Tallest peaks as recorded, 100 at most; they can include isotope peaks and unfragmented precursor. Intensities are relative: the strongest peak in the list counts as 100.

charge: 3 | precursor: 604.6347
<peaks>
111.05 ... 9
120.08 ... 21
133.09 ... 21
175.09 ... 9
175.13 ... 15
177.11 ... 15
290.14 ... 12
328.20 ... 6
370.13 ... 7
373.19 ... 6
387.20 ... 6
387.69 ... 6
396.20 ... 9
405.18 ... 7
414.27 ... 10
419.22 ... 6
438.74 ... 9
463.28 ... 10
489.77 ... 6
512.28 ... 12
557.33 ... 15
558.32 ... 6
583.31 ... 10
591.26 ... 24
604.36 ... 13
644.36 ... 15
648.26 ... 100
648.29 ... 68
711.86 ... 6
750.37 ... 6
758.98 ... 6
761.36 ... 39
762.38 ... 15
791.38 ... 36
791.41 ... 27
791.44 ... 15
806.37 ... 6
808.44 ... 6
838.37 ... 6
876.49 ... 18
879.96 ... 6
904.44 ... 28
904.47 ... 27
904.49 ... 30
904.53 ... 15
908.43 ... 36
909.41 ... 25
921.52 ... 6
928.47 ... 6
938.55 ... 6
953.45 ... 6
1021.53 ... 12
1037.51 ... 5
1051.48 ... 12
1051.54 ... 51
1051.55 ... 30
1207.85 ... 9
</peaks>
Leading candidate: RPFGVSM(+15.99)LFIGWDDR
Confidence: 0.99
PTMs: oxidation on M7; Molecular formula: C83H122N22O22S; Precursor mass error: -0.1 ppm; Explained intensity: 47%; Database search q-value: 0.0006; Order taken from the database: R1-V5, D14-R15
Identified fragments:
290.14,y2
405.18,y3
591.26,y4
648.26,y5
761.36,y6
908.43,y7
1021.53,y8
557.33,b5
644.36,b6
791.38,b7
396.20,b7^2+
904.47,b8
1051.54,b9
387.20,b7-H2O^2+
387.69,b7-NH3^2+
876.49,a8
583.31,precursor-CH4SO^3+
120.08,imm F

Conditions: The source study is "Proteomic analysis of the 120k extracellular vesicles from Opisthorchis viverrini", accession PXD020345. Source species: Opisthorchis viverrini. The proteins underwent trypsin digestion. Mass spectrometer: TripleTOF 6600.